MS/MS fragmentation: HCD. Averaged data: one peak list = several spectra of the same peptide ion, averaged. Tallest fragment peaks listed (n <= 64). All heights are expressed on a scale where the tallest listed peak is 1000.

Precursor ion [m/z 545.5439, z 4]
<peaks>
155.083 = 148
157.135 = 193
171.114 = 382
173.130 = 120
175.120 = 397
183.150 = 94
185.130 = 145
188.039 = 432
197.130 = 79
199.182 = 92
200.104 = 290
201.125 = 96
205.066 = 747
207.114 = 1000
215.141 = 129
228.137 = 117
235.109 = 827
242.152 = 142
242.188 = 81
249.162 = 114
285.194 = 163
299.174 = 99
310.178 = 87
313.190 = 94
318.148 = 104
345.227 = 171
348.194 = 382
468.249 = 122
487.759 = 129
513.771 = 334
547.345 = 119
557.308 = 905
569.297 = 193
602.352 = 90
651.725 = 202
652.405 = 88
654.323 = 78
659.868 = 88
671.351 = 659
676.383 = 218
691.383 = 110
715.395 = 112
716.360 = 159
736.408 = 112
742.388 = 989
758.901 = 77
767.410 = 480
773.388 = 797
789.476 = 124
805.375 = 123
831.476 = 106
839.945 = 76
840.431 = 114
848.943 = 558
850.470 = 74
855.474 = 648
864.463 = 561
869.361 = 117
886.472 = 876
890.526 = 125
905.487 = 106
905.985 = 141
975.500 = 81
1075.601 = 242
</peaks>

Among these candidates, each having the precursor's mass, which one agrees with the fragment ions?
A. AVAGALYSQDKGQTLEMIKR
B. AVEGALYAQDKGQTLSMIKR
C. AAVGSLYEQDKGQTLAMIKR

Select A (AVAGALYSQDKGQTLEMIKR). Matched b and y fragment ions: 14 for A, 4 for B and 4 for C.

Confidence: 99%
Explained peaks: 175.12 -> y1 | 547.35 -> y4 | 676.38 -> y5 | 789.48 -> y6 | 890.53 -> y7 | 1075.60 -> y9 | 602.35 -> y10++ | 659.87 -> y11++ | 767.41 -> y13++ | 848.94 -> y14++ | 905.49 -> y15++ | 171.11 -> b2 | 242.15 -> b3 | 299.17 -> b4 | 758.90 -> y13-NH3++ | 839.95 -> y14-H2O++ | 840.43 -> y14-NH3++ | 200.10 -> int(AGA) | 228.14 -> int(VAG) | 313.19 -> int(AGAL) | 348.19 -> int(ALY) | 905.99 -> y15++ M+1